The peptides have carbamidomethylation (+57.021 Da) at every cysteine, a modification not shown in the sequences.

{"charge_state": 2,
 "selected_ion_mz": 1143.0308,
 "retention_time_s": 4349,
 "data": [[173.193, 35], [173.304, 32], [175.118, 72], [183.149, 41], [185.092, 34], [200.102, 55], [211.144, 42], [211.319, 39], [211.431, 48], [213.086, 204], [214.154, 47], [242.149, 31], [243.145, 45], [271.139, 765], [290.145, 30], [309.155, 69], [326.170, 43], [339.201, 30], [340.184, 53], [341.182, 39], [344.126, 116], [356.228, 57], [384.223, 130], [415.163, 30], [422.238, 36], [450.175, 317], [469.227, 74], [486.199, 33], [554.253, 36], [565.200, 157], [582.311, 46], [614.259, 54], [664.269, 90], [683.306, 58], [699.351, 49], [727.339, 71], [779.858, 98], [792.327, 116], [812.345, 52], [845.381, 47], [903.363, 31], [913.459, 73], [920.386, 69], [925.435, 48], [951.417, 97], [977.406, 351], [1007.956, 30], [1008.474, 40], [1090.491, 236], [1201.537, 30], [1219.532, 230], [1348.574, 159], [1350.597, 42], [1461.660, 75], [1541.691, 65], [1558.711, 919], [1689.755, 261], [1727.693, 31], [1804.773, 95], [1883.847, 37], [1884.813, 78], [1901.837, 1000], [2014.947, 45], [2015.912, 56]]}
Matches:
- AAQLPDMPLEELGQQVDCDR (0.99)
Share of listed intensity explained: 88%
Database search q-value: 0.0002
Protein match: Mucin-5B (MUC5B, Q9HC84)
Residues: 1382-1401
Fragment ions:
y1+ 175.12
internal-LP-CO 183.15
internal-PD-CO 185.09
internal-AQ 200.10
internal-LP 211.14
internal-PD 213.09
internal-QL-CO 214.15
internal-QL 242.15
a3+ 243.15
b3+ 271.14
y2+ 290.15
internal-LPD 326.17
internal-QLP 339.20
internal-PLE 340.18
internal-PDM 344.13
a4+ 356.23
b4+ 384.22
y3+ 450.18
internal-PLEE 469.23
y4+ 565.20
internal-PLEEL 582.31
y5+ 664.27
internal-PDMPLE 683.31
a7+ 699.35
b7+ 727.34
y13++ 779.86
y6+ 792.33
y14++ 845.38
y7-NH3+ 903.36
y7+ 920.39
y16++ 951.42
y8+ 977.41
y17++ 1007.96
y9+ 1090.49
y10+ 1219.53
y11+ 1348.57
y12+ 1461.66
y13-NH3+ 1541.69
y13+ 1558.71
y14+ 1689.76
y15+ 1804.77
y16-NH3+ 1884.81
y16+ 1901.84

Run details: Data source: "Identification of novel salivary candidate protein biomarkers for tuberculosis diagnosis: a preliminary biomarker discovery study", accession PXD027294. The sample comes from Homo sapiens. Conditions of this sample: material: saliva. Digestion was done with trypsin. Acquired on Q Exactive with HCD.